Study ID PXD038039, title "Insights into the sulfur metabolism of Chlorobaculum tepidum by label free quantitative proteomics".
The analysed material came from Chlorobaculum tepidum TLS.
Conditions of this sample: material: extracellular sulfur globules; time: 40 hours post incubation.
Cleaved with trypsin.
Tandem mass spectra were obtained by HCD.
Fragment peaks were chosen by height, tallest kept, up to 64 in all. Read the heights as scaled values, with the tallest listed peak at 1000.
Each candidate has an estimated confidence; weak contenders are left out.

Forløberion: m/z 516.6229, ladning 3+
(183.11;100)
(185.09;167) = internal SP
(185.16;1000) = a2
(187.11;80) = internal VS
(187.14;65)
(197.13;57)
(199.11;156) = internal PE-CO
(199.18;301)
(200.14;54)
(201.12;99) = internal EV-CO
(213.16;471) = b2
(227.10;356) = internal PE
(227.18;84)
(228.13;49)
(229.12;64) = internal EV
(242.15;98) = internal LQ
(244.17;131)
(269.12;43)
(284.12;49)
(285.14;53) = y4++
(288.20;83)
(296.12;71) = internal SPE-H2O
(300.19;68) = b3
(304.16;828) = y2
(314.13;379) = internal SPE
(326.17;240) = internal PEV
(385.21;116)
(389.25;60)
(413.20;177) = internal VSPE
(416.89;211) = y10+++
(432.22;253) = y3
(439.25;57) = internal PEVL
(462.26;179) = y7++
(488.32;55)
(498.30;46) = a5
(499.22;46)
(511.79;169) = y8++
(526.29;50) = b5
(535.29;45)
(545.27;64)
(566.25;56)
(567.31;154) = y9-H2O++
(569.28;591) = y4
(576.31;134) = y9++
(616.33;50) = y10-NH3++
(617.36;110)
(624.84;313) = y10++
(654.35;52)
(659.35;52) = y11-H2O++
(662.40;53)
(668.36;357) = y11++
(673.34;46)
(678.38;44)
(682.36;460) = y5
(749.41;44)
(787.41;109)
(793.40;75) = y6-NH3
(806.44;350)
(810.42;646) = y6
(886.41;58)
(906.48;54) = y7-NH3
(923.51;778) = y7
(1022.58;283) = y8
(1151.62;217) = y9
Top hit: IVSPEVLQLHQER (confidence 0.99)
Mods: none
Theoretical neutral mass: 1546.8467 Da
Mass error: +0.1 ppm
Bonds covered: 10 of 12
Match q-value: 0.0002
Organism: Chlorobaculum tepidum
Neutral mass: 1546.847 Da
Order not shown by the fragments: I1-V2, E12-R13